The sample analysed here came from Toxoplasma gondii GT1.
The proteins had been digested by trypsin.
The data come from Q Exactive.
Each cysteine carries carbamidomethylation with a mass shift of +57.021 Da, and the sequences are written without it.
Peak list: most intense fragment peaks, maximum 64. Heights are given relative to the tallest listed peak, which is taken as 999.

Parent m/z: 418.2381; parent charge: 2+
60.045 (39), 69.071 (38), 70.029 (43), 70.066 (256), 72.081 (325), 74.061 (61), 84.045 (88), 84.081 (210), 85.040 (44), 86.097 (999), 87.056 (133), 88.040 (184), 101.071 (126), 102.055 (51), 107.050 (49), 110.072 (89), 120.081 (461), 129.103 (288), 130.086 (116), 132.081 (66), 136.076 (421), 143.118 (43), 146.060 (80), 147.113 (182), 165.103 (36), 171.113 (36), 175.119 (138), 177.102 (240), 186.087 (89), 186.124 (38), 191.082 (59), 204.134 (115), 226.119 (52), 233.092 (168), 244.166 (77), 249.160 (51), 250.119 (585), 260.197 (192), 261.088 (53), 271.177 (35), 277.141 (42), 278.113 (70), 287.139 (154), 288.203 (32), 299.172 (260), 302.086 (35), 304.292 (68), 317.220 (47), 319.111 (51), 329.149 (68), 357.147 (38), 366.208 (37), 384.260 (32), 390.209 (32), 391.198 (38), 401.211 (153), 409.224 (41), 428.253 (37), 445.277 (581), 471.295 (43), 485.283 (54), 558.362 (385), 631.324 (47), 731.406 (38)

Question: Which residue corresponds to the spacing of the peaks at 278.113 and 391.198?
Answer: They sit 113.085 apart, and that matches leucine or isoleucine (L/I) (residue mass 113.084).

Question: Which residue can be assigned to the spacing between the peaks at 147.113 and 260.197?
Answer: The match is leucine or isoleucine (L/I): gap 113.084, residue mass 113.084.

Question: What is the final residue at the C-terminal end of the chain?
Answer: Lysine (K).

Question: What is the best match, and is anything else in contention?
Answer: NYLGQLK (0.85)

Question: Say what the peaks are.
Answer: 84.045 is immonium Q-NH3, 84.081 is immonium K-NH3, 86.097 is immonium L/I, 87.056 is a1, 101.071 is immonium Q, 129.103 is y1-H2O, 130.086 is y1-NH3, 136.076 is immonium Y, 143.118 is internal LG-CO, 147.113 is y1, 171.113 is internal LG, 186.087 is internal GQ, 250.119 is a2, 260.197 is y2, 261.088 is b2-NH3, 278.113 is b2, 299.172 is internal LGQ, 391.198 is b3, 428.253 is y4-NH3, 445.277 is y4, 558.362 is y5